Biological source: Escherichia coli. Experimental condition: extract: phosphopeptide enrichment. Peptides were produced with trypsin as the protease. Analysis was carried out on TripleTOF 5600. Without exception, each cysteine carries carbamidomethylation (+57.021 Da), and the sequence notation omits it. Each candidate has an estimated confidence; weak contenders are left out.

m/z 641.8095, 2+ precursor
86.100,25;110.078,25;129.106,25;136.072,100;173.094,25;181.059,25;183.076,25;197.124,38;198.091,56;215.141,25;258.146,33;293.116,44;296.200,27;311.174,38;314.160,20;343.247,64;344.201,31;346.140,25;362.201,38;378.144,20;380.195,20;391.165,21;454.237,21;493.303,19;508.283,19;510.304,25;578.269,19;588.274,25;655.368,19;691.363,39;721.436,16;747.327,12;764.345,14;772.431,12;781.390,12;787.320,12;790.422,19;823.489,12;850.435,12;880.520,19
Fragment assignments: 362.201 -> y3, 578.269 -> y5, 691.363 -> y6, 790.422 -> y7, 258.146 -> y2-NH3, 772.431 -> y7-H2O, 183.076 -> b2-H2O, 346.140 -> b3-H2O, 173.094 -> a2
Peptide matches:
1. EAYEVLTDSQK: fairly high
Modifications: none
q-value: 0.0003
Protein: Chaperone protein DnaJ (dnaJ, Q8XA65)
Position in protein: 52-62
Observed mass: 1281.604 Da